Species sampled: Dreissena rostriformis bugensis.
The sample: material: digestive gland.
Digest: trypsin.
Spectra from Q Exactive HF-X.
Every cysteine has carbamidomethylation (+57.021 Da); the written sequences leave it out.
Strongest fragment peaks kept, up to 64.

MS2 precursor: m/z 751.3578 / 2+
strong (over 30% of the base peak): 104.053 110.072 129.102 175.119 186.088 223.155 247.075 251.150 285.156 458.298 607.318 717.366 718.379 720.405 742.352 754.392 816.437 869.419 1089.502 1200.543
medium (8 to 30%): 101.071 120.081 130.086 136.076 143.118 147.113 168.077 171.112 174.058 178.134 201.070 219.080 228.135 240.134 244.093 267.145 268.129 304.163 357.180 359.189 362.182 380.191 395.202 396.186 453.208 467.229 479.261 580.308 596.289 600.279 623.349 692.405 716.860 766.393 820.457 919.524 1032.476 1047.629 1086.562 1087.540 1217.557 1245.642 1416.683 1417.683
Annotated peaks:
- y1 +R, 175.119
- y5, 623.349
- y6 +M, 754.392
- y7 +D, 869.419
- y8 +Y, 1032.476
- y9 +G, 1089.502
- y10 +Q, 1217.557
- b2 +QG, 186.088
- b3 +V, 285.156
- y10-NH3, 1200.543
- y10-H2O++, 600.279
- b2-H2O, 168.077
- b3-H2O, 267.145
- b3-NH3, 268.129
- b4-H2O, 395.202
- b4-NH3, 396.186
- b5-NH3, 453.208
- a1, 101.071
- precursor-H2O++, 742.352
- M immonium, 104.053
- F immonium, 120.081
- Y immonium, 136.076
Top candidate: QGVQGYDMSTFIR
Probability correct: 99%
PTMs: none
Elemental formula: C65H100N18O21S
Precursor error: -1.4 ppm
Bond coverage: 8 of 12
From protein: ENTH domain-containing protein (DPMN_052383, A0A9D4CLV6)
Measured neutral mass: 1500.701 Da
Probable second peptide in the scan: HIEVQILGDSAGNVVHLYER (3+, m/z 750.39): b2 251.150, y2 304.163, b3 380.191, b4 479.261, y4 580.308, b5 607.318, y5 717.366, b6 720.405, y6 816.437, y9 1086.562, y13 1416.683